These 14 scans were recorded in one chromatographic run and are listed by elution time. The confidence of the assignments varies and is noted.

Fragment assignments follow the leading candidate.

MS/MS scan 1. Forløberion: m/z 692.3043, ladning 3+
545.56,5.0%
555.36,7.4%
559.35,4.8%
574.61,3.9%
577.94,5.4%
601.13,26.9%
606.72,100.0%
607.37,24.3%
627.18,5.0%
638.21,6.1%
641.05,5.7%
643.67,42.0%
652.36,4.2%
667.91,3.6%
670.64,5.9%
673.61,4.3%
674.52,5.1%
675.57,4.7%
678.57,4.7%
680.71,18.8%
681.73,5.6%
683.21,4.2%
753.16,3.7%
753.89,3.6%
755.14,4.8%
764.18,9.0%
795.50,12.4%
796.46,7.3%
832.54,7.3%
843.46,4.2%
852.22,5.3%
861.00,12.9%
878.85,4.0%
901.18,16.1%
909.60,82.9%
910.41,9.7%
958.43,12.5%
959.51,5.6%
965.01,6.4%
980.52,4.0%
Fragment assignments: 606.72 (y(16) 3+), 909.60 (y(16) 2+), 861.00 (y(15) 2+), 958.43 (y(7)), 795.50 (y(6)), 764.18 (y(13) 2+), 796.46 (y(6) 13C), 832.54 (y(14) 2+), 641.05 (b(13) 2+), 959.51 (y(7) 13C), 559.35 (b(12) 2+), 843.46 (b(16) 2+), 980.52 (b(11))
Best candidate: GAEPGHEGSTGHYNQYSQR (confident, 99%)
Theoretical neutral mass: 2073.8889 Da
Neutral mass: 2073.891 Da
Peptide ends: one end was not made by the enzyme

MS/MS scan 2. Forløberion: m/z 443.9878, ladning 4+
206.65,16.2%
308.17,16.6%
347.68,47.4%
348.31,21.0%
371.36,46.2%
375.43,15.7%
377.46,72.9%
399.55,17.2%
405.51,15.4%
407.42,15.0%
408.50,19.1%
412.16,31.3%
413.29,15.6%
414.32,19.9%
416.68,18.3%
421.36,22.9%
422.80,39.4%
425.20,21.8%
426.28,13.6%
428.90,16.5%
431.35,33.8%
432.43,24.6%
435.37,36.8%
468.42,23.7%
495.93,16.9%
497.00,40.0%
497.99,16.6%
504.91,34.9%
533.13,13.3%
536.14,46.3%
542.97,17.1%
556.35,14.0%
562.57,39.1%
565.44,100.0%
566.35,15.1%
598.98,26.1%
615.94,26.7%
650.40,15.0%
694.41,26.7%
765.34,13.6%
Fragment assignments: 347.68 (y(7) 2+), 536.14 (b(4)), 562.57 (y(11) 2+), 504.91 (y(10) 2+), 412.16 (y(4)), 694.41 (y(7)), 421.36 (b(3)), 308.17 (b(2)), 206.65 (y(4) 2+), 375.43 (y(11) 3+), 650.40 (b(5)), 765.34 (b(6))
Best candidate: [Carbamidomethyl]-HLLDNDEGKPGKPPAK (tentative, 40%) / H[Carbamidomethyl]LLDNDEGKPGKPPAK (doubtful, 30%)
The fragments leave the site open.
Neutral mass: 1771.922 Da

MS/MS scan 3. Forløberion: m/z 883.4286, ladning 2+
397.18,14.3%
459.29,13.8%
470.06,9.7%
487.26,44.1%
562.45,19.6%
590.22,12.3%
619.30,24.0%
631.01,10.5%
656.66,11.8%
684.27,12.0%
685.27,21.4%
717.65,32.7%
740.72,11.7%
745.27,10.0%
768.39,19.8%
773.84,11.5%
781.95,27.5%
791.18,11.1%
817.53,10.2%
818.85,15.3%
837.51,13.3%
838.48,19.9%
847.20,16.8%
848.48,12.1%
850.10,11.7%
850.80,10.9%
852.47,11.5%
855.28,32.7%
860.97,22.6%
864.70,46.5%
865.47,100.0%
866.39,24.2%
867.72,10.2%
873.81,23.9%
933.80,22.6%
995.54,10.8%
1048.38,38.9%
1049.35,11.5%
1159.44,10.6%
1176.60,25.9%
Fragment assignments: 1048.38 (y(9)), 1176.60 (y(10)), 619.30 (y(5)), 590.22 (b(5)), 1049.35 (y(9) 13C)
Best candidate: NAEQFKDQADK[Carbamidomethyl]ASTR (doubtful, 25%) / NAEQFKDQAD[Carbamidomethyl]KASTR (doubtful, 10%)
The fragments leave the site open.
Neutral mass: 1764.843 Da

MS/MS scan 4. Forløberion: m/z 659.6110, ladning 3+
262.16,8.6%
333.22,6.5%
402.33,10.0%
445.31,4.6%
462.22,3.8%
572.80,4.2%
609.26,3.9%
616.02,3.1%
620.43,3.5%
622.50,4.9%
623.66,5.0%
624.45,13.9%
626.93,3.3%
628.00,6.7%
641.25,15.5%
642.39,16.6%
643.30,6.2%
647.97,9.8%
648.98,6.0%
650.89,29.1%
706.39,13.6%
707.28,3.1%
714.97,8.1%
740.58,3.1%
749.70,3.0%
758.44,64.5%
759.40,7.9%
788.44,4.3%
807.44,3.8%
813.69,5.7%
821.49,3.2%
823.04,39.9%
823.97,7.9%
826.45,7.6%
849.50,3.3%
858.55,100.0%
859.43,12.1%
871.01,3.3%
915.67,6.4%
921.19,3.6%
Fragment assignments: 858.55 (y(15) 2+), 758.44 (y(13) 2+), 823.04 (y(14) 2+), 650.89 (y(11) 2+), 402.33 (y(4)), 262.16 (b(2)), 714.97 (y(12) 2+), 333.22 (b(3)), 915.67 (y(16) 2+), 622.50 (y(10) 2+), 445.31 (b(4)-NH3), 788.44 (b(13) 2+), 462.22 (b(4))
Best candidate: FNAESQGC[Carbamidomethyl]NH[Carbamidomethyl]EEDAGVR (doubtful, 30%) / FNAESQGC[Carbamidomethyl]NHE[Carbamidomethyl]EDAGVR (doubtful, 15%) / FNAESQGC[Carbamidomethyl]NHEED[Carbamidomethyl]AGVR (doubtful, 15%) / FNAESQGC[Carbamidomethyl]NHEE[Carbamidomethyl]DAGVR (doubtful, 15%)
The fragments leave the site open.
Neutral mass: 1975.811 Da

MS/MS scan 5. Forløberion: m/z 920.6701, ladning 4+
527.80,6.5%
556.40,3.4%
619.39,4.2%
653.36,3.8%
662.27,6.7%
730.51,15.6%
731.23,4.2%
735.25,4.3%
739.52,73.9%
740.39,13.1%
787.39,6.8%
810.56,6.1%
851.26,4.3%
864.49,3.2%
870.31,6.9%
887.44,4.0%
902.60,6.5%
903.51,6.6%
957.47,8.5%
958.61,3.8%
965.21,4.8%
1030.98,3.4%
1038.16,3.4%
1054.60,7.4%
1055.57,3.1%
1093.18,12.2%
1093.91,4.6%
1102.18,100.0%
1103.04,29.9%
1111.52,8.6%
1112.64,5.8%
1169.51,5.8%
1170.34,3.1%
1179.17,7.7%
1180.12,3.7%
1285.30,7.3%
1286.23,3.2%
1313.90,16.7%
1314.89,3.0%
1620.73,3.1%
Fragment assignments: 1102.18 (b(24) 2+), 739.52 (y(16) 2+), 1313.90 (b(29) 2+), 730.51 (y(16)-H2O 2+), 1093.18 (b(24)-H2O 2+), 1111.52 (y(12)), 957.47 (y(10)), 1179.17 (b(26) 2+), 1054.60 (y(11)), 1285.30 (b(28) 2+), 787.39 (y(8)), 662.27 (y(14) 2+), 903.51 (b(10)-NH3), 527.80 (y(11) 2+), 810.56 (b(18) 2+), 1112.64 (y(12) 13C), 619.39 (y(6)), 887.44 (b(20) 2+), 653.36 (b(7)), 958.61 (y(10) 13C), 1038.16 (b(23) 2+), 556.40 (y(12) 2+), 1030.98 (y(22) 2+), 1055.57 (y(11) 13C)
Best candidate: VGDRGPAGPP[Oxidation]GGP[Oxidation]GDKGDPGEDGQPGPDGPP[Oxidation]GPAGTTGQR (doubtful, 25%)
Neutral mass: 3678.651 Da

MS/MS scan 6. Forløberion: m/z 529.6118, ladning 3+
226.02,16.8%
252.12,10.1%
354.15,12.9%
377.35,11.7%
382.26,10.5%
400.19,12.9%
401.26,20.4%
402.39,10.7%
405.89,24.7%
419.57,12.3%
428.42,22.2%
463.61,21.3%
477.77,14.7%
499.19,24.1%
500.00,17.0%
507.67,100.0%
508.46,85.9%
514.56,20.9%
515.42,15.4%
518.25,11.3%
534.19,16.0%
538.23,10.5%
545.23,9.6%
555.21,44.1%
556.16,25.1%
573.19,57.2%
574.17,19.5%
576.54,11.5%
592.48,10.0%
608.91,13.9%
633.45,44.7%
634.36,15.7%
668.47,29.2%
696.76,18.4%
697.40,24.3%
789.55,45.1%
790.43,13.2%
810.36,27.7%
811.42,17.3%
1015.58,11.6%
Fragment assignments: 507.67 (y(9) 2+), 573.19 (b(5)), 789.55 (y(7)), 633.45 (y(5)), 555.21 (b(5)-H2O), 668.47 (y(12) 2+), 428.42 (b(8) 2+), 574.17 (b(5) 13C), 696.76 (y(13) 2+), 534.19 (y(4)), 634.36 (y(5) 13C), 477.77 (b(9) 2+), 608.91 (b(11) 2+), 790.43 (y(7) 13C), 354.15 (y(3)-NH3), 576.54 (y(10) 2+), 518.25 (b(10)-H2O 2+), 252.12 (b(2)), 545.23 (a(5))
Best candidate: [Carbamidomethyl]-HGPSHPQGVVYPVR (leaning, 70%) / H[Carbamidomethyl]GPSHPQGVVYPVR (doubtful, 20%)
The fragments leave the site open.
Neutral mass: 1585.814 Da

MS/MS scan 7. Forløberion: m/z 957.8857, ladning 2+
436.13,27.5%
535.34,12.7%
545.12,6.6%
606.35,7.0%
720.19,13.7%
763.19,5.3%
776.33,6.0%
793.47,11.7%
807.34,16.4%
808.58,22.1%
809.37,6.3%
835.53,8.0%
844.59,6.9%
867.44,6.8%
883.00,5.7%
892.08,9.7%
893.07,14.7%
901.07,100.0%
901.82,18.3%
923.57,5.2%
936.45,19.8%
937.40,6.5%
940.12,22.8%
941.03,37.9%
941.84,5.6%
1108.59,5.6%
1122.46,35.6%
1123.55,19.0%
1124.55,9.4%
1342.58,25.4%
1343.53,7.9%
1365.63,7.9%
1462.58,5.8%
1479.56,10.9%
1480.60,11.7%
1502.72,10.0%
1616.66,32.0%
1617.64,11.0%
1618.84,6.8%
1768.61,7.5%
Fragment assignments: no assignments
Best candidate: not identified
Neutral mass: 1913.757 Da

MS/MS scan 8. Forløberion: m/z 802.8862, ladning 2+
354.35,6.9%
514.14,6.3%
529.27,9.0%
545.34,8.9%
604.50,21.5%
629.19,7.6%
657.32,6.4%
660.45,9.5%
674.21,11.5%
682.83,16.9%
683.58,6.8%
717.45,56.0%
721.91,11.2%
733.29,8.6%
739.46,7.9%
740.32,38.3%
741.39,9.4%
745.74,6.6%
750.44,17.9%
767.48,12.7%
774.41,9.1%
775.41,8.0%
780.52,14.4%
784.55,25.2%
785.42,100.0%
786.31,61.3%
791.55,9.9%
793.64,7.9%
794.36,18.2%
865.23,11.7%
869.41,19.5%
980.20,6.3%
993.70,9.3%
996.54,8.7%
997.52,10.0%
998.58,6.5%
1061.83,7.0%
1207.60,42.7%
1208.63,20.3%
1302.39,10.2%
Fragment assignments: 717.45 (y(14) 2+), 1207.60 (y(12)), 740.32 (y(8)), 604.50 (y(12) 2+), 1208.63 (y(12) 13C), 869.41 (y(9)), 997.52 (y(10)), 741.39 (y(8) 13C), 529.27 (y(5)), 745.74 (y(15) 2+), 998.58 (y(10) 13C)
Best candidate: [Carbamidomethyl]-GGPEPLQEGPGPEGAR (leaning, 65%)
Neutral mass: 1603.758 Da

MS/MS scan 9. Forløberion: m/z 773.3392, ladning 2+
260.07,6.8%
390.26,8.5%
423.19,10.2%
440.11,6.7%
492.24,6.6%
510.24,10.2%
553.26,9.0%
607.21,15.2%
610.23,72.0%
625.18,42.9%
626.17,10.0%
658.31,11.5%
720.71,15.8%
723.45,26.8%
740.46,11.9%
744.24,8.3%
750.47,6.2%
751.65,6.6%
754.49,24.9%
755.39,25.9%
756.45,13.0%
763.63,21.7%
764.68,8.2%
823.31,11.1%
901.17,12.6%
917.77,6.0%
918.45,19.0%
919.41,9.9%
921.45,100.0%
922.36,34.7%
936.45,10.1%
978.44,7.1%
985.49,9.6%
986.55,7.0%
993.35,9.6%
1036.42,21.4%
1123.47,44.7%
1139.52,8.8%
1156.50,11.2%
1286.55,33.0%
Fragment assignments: 921.45 (y(8)), 610.23 (y(5)), 1123.47 (y(10)), 625.18 (b(5)), 922.36 (y(8) 13C), 1286.55 (y(11)), 723.45 (y(6)), 1036.42 (y(9)), 918.45 (b(8)-H2O), 607.21 (b(5)-H2O), 1156.50 (b(10)), 823.31 (b(7)), 510.24 (b(4)), 423.19 (b(3)), 936.45 (b(8)), 626.17 (b(5) 13C), 919.41 (b(8)-H2O 13C), 993.35 (b(9)), 553.26 (y(4)), 390.26 (y(3)), 260.07 (b(2)), 492.24 (b(4)-H2O)
Best candidate: [Carbamidomethyl]-SDYSDPTIGYENK (leaning, 65%) / SD[Carbamidomethyl]YSDPTIGYENK (doubtful, 10%)
The fragments leave the site open.
Neutral mass: 1544.664 Da

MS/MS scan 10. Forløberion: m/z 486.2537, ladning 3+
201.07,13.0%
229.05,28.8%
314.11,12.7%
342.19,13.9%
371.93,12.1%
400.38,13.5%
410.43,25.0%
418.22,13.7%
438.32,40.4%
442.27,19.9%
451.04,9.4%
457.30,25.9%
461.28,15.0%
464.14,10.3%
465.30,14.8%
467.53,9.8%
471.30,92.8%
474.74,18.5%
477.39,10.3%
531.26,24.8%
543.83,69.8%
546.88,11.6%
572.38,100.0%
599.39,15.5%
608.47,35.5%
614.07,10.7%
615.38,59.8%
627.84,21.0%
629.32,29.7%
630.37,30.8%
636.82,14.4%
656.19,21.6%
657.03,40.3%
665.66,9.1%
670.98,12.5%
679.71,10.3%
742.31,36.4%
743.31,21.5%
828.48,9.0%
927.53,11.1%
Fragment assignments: no assignments
Best candidate: no reliable match
Neutral mass: 1455.739 Da

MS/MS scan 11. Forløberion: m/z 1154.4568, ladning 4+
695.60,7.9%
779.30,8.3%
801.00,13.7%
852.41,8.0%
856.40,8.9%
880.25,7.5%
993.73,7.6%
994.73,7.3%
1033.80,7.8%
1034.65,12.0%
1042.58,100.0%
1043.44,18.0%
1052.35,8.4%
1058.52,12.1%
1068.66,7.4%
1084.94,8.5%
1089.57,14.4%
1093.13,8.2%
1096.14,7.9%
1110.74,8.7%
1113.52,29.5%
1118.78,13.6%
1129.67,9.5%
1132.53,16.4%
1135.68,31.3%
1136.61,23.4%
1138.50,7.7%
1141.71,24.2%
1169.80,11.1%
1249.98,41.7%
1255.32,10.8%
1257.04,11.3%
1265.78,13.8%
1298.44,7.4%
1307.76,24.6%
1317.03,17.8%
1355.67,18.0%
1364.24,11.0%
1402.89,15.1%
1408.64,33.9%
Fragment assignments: 1042.58 (y(18) 2+), 1249.98 (y(22) 2+), 1408.64 (y(37) 3+), 1113.52 (y(10)), 1307.76 (y(23) 2+), 1141.71 (y(20) 2+), 1132.53 (y(20)-H2O 2+), 1265.78 (b(22) 2+), 801.00 (y(14) 2+), 1058.52 (b(18) 2+), 1257.04 (b(22)-H2O 2+), 1364.24 (y(24) 2+), 856.40 (y(8)), 1093.13 (y(19) 2+), 852.41 (b(7)), 695.60 (y(12) 2+), 1138.50 (b(19) 2+), 1298.44 (y(23)-H2O 2+)
Best candidate: DYIC[Carbamidomethyl]DGQEDC[Carbamidomethyl]KDGSDELDC[Carbamidomethyl]GPTPPC[Carbamidomethyl]EPNEFPC[Carbamidomethyl]GNGHC[Carbamidomethyl]ALK as its M+1 isotope (fairly confident, 90%)
Theoretical neutral mass: 4612.7917 Da
Neutral mass: 4613.798 Da (M+1 peak)

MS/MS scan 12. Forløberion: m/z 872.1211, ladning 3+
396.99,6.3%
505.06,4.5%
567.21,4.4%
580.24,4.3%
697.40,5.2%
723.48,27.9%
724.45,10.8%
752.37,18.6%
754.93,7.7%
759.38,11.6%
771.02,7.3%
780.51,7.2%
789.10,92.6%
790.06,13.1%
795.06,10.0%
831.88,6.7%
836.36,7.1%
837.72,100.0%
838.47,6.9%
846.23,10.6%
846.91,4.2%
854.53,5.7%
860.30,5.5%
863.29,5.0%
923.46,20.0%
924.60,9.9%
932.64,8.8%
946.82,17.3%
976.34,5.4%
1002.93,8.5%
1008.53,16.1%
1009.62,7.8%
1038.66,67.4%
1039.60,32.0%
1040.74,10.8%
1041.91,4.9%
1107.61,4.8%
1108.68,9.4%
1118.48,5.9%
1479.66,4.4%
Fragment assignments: 789.10 (y(15) 2+), 1038.66 (b(9)), 1039.60 (b(9) 13C), 723.48 (b(6)), 752.37 (y(7)), 946.82 (y(18) 2+), 1008.53 (y(9)), 724.45 (b(6) 13C), 846.23 (y(16) 2+), 795.06 (b(15)-H2O 2+), 1108.68 (b(21)-H2O 2+), 1002.93 (y(19) 2+), 1009.62 (y(9) 13C), 1107.61 (y(10)), 505.06 (y(9) 2+), 567.21 (y(5)), 1479.66 (y(14))
Best candidate: [Carbamidomethyl]-LRSPVISIDPPSSTVQQGQDASFK (doubtful, 35%)
Neutral mass: 2613.341 Da

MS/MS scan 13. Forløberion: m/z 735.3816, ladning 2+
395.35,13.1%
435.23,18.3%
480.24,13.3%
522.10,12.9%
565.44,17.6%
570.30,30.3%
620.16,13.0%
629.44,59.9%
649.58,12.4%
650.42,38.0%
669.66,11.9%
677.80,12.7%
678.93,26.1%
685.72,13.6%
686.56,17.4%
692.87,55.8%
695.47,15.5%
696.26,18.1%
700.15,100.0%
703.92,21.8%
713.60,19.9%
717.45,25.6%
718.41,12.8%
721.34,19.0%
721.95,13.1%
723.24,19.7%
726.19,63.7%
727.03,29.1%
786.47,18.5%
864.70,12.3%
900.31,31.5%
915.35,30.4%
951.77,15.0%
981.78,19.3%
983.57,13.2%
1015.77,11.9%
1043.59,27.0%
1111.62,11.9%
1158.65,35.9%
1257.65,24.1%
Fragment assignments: 726.19 (prec-H2O 2+), 629.44 (y(10) 2+), 1158.65 (y(9)), 900.31 (b(8)), 915.35 (y(7)), 570.30 (y(4)), 1043.59 (y(8)), 678.93 (y(11) 2+), 1257.65 (y(10)), 786.47 (y(6))
Best candidate: LVVDKETDEFFK (confident, 99%)
Theoretical neutral mass: 1468.7450 Da
Neutral mass: 1468.749 Da
Peptide ends: one end was not made by the enzyme

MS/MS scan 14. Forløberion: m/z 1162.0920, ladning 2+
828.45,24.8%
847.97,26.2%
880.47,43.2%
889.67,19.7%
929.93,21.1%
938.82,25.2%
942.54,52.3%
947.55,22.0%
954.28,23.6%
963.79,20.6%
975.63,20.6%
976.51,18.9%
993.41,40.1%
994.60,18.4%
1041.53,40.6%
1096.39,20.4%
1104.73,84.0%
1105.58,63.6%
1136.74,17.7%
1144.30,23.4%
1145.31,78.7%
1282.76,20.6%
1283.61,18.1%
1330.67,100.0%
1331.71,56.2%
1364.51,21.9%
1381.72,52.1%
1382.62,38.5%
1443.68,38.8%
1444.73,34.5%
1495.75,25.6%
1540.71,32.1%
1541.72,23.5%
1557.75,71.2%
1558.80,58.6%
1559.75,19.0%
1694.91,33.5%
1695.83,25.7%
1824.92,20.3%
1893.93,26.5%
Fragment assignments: 1330.67 (y(12)), 1104.73 (y(20) 2+), 1557.75 (y(14)), 1558.80 (y(14) 13C), 1331.71 (y(12) 13C), 942.54 (y(9)), 1381.72 (b(12)), 880.47 (b(8)), 1041.53 (y(10)), 993.41 (b(9)), 1443.68 (y(13)), 1382.62 (b(12) 13C), 1444.73 (y(13) 13C), 1694.91 (y(15)), 1893.93 (b(17)), 847.97 (y(15) 2+), 1695.83 (y(15) 13C), 1495.75 (b(13)), 828.45 (y(8)), 947.55 (b(17) 2+), 1364.51 (b(12)-NH3), 1282.76 (b(11)), 975.63 (b(9)-H2O), 994.60 (b(9) 13C), 1283.61 (b(11) 13C)
Best candidate: N[Deamidated]GLLTEHNIC[Carbamidomethyl]EVNGQNVIGLK (tentative, 45%) / NGLLTEHN[Deamidated]IC[Carbamidomethyl]EVNGQNVIGLK (tentative, 40%)
The fragments leave the site open.
Neutral mass: 2322.169 Da

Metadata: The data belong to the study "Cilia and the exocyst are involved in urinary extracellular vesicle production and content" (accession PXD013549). The material is from Canis lupus familiaris. EVs from conditioned medium isolated by differential ultracentrifugation (143,000 x g); reduced, alkylated, trypsin-digested with deoxycholate, Strata-X cleanup; nano-LC C18 5–50% acetonitrile gradient on Orbitrap Elite. The enzyme used for digestion was trypsin. The mass spectrometer used for acquisition was LTQ Orbitrap Elite. MS2 resolution: low (0.5 m/z tolerance).